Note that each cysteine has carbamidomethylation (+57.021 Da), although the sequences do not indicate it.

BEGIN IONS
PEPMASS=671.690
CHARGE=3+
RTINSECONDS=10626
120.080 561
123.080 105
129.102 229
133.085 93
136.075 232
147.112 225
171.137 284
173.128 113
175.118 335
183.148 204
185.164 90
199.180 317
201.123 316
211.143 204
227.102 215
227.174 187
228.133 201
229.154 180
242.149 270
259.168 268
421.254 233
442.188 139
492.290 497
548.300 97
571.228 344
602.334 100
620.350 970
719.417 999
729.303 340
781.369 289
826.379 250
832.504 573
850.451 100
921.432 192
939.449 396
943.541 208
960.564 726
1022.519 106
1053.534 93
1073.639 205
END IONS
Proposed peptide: ASPESQEPLIQLVQAFVR isolated at M+1
Probability correct: 0.65
Competing matches: ASPESQ[Deamidated]EPLIQLVQAFVR, 0.25
Source protein: Nucleoporin NUP188 (NUP188, Q5SRE5)
Taxon: Homo sapiens
Fragment assignments, assuming the first:
- 120.080: F immonium
- 175.118: y_1
- 183.148: int(PL-CO)
- 199.180: int(LI-CO)
- 211.143: int(PL)
- 227.102: int(PE)
- 227.174: int(LI)
- 228.133: a_3
- 242.149: int(IQ)
- 421.254: y_3
- 492.290: y_4
- 620.350: y_5
- 719.417: y_6
- 729.303: b_7
- 832.504: y_7
- 921.432: b_9-H2O
- 943.541: y_8-NH3
- 960.564: y_8
- 1073.639: y_9

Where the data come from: Sampled organism(s): Homo sapiens. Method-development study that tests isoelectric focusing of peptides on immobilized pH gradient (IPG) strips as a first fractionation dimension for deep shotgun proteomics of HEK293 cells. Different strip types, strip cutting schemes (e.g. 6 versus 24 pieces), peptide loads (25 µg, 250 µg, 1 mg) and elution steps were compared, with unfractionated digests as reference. Recorded for this sample: run type: fraction series; strain: HEK293; material: cells; dose: 1 mg peptide; fraction: 03. Digestion of the proteins employed trypsin. Ion dissociation was performed by HCD.